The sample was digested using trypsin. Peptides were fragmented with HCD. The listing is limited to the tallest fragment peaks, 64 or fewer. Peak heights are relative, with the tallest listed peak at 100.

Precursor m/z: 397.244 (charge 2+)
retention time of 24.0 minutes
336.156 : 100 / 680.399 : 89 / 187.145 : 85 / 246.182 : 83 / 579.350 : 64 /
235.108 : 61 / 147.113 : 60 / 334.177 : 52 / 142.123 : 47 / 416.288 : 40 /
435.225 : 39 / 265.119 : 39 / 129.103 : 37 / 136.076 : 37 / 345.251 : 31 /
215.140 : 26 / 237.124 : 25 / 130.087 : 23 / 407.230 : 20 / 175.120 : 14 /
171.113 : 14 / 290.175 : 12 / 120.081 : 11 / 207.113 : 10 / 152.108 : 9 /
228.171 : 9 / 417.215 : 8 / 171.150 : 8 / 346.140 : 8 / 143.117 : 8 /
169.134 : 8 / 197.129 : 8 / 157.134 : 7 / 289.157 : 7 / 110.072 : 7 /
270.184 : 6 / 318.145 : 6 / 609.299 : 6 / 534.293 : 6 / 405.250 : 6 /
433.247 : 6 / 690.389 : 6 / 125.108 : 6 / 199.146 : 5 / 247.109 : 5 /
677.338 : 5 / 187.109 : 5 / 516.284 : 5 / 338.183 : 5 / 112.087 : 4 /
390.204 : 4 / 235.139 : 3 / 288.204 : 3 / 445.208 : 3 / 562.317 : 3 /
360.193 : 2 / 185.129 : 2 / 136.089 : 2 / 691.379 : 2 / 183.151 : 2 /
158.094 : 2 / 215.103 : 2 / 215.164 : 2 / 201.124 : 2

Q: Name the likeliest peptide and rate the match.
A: ITYAVVK (99%)

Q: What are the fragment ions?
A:
147.113 y1
246.182 y2
345.251 y3
416.288 y4
579.350 y5
680.399 y6
215.140 b2
129.103 y1-H2O
130.087 y1-NH3
228.171 y2-H2O
197.129 b2-H2O
360.193 b3-H2O
187.145 a2
143.117 internal AV-CO
171.113 internal AV
171.150 internal VV-CO
199.146 internal VV
207.113 internal YA-CO
235.108 internal YA
237.124 internal TY-CO
247.109 internal TY-H2O
265.119 internal TY
270.184 internal AVV
318.145 internal TYA-H2O
334.177 internal YAV
336.156 internal TYA
433.247 internal YAVV
435.225 internal TYAV
136.076 immonium Y

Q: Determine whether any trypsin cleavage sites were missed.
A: No missed cleavages.

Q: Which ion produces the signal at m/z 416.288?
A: m/z 416.288 = y4; the last 4 residues (AVVK), charge 1+.

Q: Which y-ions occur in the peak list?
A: y1, y2, y3, y4, y5 and y6.

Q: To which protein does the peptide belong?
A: V-type proton ATPase catalytic subunit A (Q1W681), residues 567 to 573; the same sequence is also encoded elsewhere (other genes: 2).